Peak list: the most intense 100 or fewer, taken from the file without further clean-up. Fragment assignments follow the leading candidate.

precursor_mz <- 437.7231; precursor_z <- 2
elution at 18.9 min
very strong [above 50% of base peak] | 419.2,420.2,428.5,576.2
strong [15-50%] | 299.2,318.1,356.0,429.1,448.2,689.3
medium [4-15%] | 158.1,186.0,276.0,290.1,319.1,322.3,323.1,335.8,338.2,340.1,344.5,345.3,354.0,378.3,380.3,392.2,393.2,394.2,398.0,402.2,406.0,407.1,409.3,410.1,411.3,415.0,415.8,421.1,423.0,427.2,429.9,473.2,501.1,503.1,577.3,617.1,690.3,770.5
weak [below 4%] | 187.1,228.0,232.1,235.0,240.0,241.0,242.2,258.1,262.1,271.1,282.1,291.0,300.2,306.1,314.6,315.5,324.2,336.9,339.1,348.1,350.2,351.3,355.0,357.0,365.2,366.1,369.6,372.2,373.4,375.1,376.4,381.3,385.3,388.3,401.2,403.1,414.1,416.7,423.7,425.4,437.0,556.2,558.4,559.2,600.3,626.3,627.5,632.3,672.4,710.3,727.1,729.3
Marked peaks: y2 +GR (232.1); y3 +S (319.1); y4 +E (448.2); y5 +Q (576.2); y6 +L (689.3); y6^2 (345.3); b2 +NA (186.0); b3 +L (299.2); b4 +Q (427.2); b5 +E (556.2); y5-NH3 (559.2); b3-NH3 (282.1); b4-NH3 (410.1); b6-NH3 (626.3); parent-H2O^2 (428.5); y5 13C (577.3); y6 13C (690.3)
Candidate peptides: {"NALQESGR": "high, 99%"}
Monoisotopic mass: 873.4304 Da
Share of listed intensity explained: 35%
Backbone bonds with an ion: 5 of 7
Specificity: one end was not made by the enzyme
Order not shown by the fragments: N1-A2, G7-R8

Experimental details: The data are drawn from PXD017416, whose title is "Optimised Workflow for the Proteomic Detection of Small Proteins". Conditions of this sample: organism: Bacillus subtilis; strain: 168 trp+; material: cells; extract: Arg-C digest; method: LTQ Orbitrap Elite, CID. Fragmentation by CID. The fragment scans are low resolution (about ±0.5 m/z).